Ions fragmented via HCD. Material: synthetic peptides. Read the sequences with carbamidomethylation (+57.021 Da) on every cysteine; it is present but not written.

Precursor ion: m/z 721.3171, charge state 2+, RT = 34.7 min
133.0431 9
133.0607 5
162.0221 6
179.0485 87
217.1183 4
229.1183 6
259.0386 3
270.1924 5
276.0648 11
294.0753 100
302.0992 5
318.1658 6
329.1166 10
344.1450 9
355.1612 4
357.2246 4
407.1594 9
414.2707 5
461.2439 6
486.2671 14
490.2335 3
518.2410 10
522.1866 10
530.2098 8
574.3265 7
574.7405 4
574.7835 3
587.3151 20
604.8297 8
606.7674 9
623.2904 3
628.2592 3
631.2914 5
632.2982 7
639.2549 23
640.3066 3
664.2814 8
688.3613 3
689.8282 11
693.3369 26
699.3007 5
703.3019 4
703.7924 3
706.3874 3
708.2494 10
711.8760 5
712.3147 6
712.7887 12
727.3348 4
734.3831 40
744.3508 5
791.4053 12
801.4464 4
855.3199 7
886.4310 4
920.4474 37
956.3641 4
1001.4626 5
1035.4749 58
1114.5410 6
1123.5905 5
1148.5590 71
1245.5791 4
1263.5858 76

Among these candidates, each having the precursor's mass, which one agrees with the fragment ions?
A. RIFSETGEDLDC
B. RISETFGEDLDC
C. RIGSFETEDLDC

Choice B (RISETFGEDLDC).

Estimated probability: 99%
Peak identities: 179.0485 is y1, 294.0753 is y2, 407.1594 is y3, 522.1866 is y4, 708.2494 is y6, 855.3199 is y7, 956.3641 is y8, 270.1924 is b2, 357.2246 is b3, 486.2671 is b4, 587.3151 is b5, 734.3831 is b6, 791.4053 is b7, 920.4474 is b8, 1035.4749 is b9, 518.2410 is b9^2, 1148.5590 is b10, 574.7835 is b10^2, 1263.5858 is b11, 632.2982 is b11^2, 276.0648 is y2-18, 1245.5791 is b11-18, 623.2904 is b11-18^2, 706.3874 is a6, 712.3147 is precursor-18^2, 229.1183 is int(DL), 302.0992 is int(GED), 344.1450 is int(DLD), 133.0431 is Imm-C(cam)